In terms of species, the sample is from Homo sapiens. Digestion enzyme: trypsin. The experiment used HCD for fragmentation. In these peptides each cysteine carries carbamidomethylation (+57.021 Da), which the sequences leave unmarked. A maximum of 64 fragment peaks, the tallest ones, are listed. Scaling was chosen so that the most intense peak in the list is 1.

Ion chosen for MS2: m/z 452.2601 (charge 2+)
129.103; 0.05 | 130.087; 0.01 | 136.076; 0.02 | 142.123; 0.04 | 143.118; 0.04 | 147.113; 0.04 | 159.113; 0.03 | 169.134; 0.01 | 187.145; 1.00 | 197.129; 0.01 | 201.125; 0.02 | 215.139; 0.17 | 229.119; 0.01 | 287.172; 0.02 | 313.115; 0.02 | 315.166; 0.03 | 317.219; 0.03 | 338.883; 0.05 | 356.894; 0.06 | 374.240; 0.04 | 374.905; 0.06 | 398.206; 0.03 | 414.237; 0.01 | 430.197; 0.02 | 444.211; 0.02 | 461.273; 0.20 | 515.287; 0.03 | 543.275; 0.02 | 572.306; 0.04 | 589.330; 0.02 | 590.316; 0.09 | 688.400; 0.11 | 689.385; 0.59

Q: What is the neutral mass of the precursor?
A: 902.506 Da, obtained as 2 × (m/z − 1.00728).

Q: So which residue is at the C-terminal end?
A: The residue is lysine (K).

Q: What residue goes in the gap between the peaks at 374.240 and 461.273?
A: The spacing of 87.033 matches serine (S), whose residue mass is 87.032.

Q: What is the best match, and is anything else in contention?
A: TIVQ[Deamidated]SGGIK (0.99)

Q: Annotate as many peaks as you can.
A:
129.103 → y_1-H2O
130.087 → y_1-NH3
147.113 → y_1
187.145 → a_2
197.129 → b_2-H2O
201.125 → int(VQ[Deamidated]-CO)
215.139 → b_2
229.119 → int(VQ[Deamidated])
315.166 → int(SGGI)
317.219 → y_3
374.240 → y_4
461.273 → y_5
572.306 → y_6-H2O
590.316 → y_6
689.385 → y_7

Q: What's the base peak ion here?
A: Peak at m/z 187.145, assigned a_2: the first 2 residues (TI), charge 1+, minus CO.

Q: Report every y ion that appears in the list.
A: y1, y3, y4, y5, y6 and y7.

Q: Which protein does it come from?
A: Rap1 GTPase-GDP dissociation stimulator 1 (RAP1GDS1, P52306), residues 485 to 493.

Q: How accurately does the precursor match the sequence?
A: The expected m/z is 452.2609, making the error -1.8 ppm.